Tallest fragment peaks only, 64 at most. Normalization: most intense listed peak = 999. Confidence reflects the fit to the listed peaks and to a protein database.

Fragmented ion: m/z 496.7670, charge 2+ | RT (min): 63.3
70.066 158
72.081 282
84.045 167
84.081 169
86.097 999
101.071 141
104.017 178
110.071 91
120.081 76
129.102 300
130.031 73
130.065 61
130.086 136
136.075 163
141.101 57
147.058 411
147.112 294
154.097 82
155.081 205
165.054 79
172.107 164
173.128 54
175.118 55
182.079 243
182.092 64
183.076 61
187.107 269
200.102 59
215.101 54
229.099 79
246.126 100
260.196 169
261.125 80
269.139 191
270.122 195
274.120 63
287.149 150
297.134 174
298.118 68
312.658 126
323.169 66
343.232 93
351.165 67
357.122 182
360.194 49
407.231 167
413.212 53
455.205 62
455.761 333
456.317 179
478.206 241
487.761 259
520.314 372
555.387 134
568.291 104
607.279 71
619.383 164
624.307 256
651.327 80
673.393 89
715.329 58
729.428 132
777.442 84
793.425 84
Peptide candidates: {"QAC(cam)ILM(ox)IK": "near certain"}
Chemical formula: C42H77N11O12S2
Theoretical neutral mass: 991.5195 Da
Explained intensity: 43%
Bonds covered: 5 of 7
Protein match: Myosin-11 (Myh11, O08638)
Residues: 745-752
Precursor neutral mass: 991.519 Da
Peak labels:
84.045,Q-NH3 immonium
84.081,K-NH3 immonium
86.097,L/I immonium
101.071,a1+
129.102,y1-H2O+
130.086,y1-NH3+
147.112,y1+
172.107,a2+
182.092,b2-H2O+
183.076,b2-NH3+
200.102,b2+
260.196,y2+
343.232,y3-CH4SO+
407.231,y3+
455.205,b4-H2O+
456.317,y4-CH4SO+
487.761,prec-H2O++
520.314,y4+
568.291,b5-H2O+
715.329,b6-H2O+
729.428,y6-CH4SO+
793.425,y6+

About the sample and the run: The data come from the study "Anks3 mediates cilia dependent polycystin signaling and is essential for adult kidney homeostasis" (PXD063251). Sample species: Mus musculus. Conditions of this sample: strain: Pkd1 flox/flox; Pax8rtTA; TetOCre; material: primary kidney cell culture; extract: anti-Anks3 immunoprecipitate, 75 kDa gel band. The sample was digested using trypsin. Which instrument? Q Exactive Plus.